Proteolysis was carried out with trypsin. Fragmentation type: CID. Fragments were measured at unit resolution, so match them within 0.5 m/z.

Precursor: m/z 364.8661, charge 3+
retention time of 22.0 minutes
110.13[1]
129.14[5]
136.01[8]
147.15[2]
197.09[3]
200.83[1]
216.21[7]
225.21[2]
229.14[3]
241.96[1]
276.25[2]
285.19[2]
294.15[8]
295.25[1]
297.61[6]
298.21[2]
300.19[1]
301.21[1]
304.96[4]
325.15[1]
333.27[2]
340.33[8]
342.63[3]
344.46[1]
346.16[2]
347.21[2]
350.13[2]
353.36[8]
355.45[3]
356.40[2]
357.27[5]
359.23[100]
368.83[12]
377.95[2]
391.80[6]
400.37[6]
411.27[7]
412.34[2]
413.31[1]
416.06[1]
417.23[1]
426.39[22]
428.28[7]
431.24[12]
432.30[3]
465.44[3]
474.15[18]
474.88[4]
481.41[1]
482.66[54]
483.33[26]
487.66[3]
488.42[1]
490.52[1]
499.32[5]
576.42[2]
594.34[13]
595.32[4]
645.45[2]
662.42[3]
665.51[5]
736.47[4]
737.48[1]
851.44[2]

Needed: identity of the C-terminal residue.
Lysine, i.e. K.

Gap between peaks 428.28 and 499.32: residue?
Observed 71.04, residue mass 71.04, matched to alanine (A).

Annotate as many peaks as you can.
y2 = 294.15, y3 = 431.24, y3^2+ = 216.21, y4 = 594.34, y4^2+ = 297.61, y5 = 665.51, y5^2+ = 333.27, y6 = 736.47, y6^2+ = 368.83, y7 = 851.44, y7^2+ = 426.39, y8^2+ = 482.66, b3 = 357.27, b4 = 428.28, b5 = 499.32, b6 = 662.42, y1-H2O = 129.14, b2-NH3 = 225.21, b4-NH3 = 411.27, prec-H2O^3+ = 359.23, imm(Y) = 136.01, b4-NH3 iso1 = 412.34, y3 iso1 = 432.30, y4 iso1 = 595.32, y6 iso1 = 737.48

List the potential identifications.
{"KLDAAYHFK": "99%"}

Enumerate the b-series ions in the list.
b3, b4, b5 and b6.

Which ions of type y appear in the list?
y2, y3, y4, y5, y6, y7 and y8.